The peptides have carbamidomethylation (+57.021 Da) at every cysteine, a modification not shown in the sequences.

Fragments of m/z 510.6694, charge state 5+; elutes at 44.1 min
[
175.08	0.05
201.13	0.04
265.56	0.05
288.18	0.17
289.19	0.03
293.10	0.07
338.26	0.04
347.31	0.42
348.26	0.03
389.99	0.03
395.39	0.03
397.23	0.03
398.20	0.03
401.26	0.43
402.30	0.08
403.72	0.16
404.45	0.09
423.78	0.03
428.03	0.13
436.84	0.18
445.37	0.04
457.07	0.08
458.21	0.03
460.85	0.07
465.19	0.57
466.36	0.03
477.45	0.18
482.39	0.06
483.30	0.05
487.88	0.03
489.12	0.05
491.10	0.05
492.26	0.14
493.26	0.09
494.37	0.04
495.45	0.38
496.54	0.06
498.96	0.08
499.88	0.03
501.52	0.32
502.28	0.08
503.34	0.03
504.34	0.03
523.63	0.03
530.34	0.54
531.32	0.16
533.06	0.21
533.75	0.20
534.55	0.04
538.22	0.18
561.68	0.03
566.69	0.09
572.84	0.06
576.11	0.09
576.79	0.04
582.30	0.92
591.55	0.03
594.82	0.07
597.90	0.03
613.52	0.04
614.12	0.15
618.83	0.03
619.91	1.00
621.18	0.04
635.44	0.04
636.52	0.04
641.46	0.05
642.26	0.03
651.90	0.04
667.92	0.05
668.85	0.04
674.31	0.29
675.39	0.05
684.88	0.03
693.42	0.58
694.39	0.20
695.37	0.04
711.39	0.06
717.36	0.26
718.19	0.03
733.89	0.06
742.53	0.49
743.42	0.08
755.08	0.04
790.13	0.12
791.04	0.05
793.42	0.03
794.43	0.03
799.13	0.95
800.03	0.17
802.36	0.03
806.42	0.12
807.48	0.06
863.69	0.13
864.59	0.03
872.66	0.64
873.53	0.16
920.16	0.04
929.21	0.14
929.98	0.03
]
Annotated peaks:
| m/z | ion |
|---|---|
| 175.08 | y1 |
| 288.18 | y2 |
| 347.31 | y5++ |
| 401.26 | y3 |
| 402.30 | y3 M+1 |
| 403.72 | y6++ |
| 428.03 | b11+++ |
| 457.07 | b12+++ |
| 477.45 | y7++ |
| 495.45 | b13+++ |
| 530.34 | y4 |
| 531.32 | y4 M+1 |
| 533.06 | b14+++ |
| 533.75 | y8++ |
| 582.30 | b15+++ |
| 619.91 | b16+++ |
| 674.31 | b17+++ |
| 693.42 | y5 |
| 694.39 | y5 M+1 |
| 717.36 | b18+++ |
| 742.53 | b13++ |
| 799.13 | b14++ |
| 806.42 | y6 |
| 807.48 | y6 M+1 |
| 872.66 | b15++ |
| 929.21 | b16++ |
Peptide call: VHITLHHEEANSDIFLYEILR
Estimated confidence: firm
Mods: none | Calculated mass: 2548.3074 Da | Intensity explained: 64% | Bond coverage: 10 of 20 | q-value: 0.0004

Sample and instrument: Sample conditions: run type: standard; material: synthetic tryptic peptide pool. The measurements used Orbitrap Fusion ETD as the mass spectrometer and CID for fragmentation. MS2 resolution: low (0.5 m/z tolerance). The sample consists of synthetic peptides.